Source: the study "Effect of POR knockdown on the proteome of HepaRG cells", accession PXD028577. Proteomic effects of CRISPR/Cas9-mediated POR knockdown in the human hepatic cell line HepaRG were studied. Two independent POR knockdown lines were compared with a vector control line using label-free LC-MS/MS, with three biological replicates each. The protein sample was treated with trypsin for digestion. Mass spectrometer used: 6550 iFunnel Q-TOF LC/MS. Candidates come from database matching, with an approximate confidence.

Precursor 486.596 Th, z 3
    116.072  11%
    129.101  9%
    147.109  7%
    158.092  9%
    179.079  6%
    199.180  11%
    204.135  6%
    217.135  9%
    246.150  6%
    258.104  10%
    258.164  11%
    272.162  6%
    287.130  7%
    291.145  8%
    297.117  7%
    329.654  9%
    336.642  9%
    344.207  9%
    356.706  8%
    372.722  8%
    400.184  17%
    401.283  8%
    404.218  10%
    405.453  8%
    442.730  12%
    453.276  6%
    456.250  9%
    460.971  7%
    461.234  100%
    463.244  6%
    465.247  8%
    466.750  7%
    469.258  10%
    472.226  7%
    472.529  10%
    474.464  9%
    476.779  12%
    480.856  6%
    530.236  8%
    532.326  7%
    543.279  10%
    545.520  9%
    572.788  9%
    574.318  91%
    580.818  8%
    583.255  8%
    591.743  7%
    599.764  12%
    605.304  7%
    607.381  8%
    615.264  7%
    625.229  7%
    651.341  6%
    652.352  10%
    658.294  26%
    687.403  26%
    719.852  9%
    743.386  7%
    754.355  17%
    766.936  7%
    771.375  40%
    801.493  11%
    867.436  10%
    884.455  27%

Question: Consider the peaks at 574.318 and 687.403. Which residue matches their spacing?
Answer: That is a gap of 113.085, so it matches leucine or isoleucine (L/I) (residue mass 113.084).

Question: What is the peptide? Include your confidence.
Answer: NPFGNAGLLLGEAGK - almost certain, 99%

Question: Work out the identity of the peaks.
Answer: 204.135 = y2; 404.218 = y4; 461.234 = y5; 574.318 = y6; 687.403 = y7; 344.207 = y7(2+); 530.236 = b5; 658.294 = b7; 771.375 = b8; 884.455 = b9; 129.101 = y1-18; 583.255 = b6-18; 754.355 = b8-17; 867.436 = b9-17; 743.386 = a8

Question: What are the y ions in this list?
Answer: y2, y4, y5, y6 and y7.

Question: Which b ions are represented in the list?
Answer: b5, b7, b8 and b9.

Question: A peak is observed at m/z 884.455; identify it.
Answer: m/z 884.455 is labelled b9, which refers to the first 9 residues (NPFGNAGLL), charge 1+.